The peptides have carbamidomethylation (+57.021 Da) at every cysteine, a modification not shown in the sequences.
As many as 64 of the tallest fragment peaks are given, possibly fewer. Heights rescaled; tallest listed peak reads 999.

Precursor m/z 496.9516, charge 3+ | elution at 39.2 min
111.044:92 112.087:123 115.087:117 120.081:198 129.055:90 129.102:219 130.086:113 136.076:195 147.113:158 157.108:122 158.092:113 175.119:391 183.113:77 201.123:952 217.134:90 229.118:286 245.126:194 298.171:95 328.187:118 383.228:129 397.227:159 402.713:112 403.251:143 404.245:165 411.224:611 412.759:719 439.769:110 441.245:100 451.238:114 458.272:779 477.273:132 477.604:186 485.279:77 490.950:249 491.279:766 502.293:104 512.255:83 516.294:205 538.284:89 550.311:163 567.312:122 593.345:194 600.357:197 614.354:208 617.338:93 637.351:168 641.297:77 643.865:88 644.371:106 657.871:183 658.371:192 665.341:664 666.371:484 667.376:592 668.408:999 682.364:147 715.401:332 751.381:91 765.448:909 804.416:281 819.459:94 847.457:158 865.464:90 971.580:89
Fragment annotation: 175.119 -> y1 +R, 458.272 -> y4 +PVS, 668.408 -> y6 +PL, 412.759 -> y7^2 +R, 593.345 -> y10^2 +VFD, 550.311 -> b4, 665.341 -> b5 +D, 411.224 -> b6^2 +R, 516.294 -> b8^2 +PL, 614.354 -> b10^2 +PV, 657.871 -> b11^2 +S, 157.108 -> y1-H2O, 158.092 -> y1-NH3, 245.126 -> y2-NH3, 441.245 -> y4-NH3, 404.245 -> y7-NH3^2, 804.416 -> b6-NH3, 402.713 -> b6-NH3^2, 451.238 -> b7-NH3^2, 490.950 -> precursor-H2O^3, 491.279 -> precursor-NH3^3, 112.087 -> Imm-R-NH3, 120.081 -> Imm-F, 658.371 -> b11^2+i
Candidate sequences:
* RFVFDRPLPVSR (99%)
Molecular formula: C69H109N21O16
Precursor error: -2.1 ppm
Explained intensity: 51%
Backbone bonds with an ion: 7 of 11
Taxon: Homo sapiens
Order not shown by the fragments: R1-F2, V3-F4, P7-L8, P9-V10

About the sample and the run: organism=Homo sapiens. Fragmentation technique: HCD.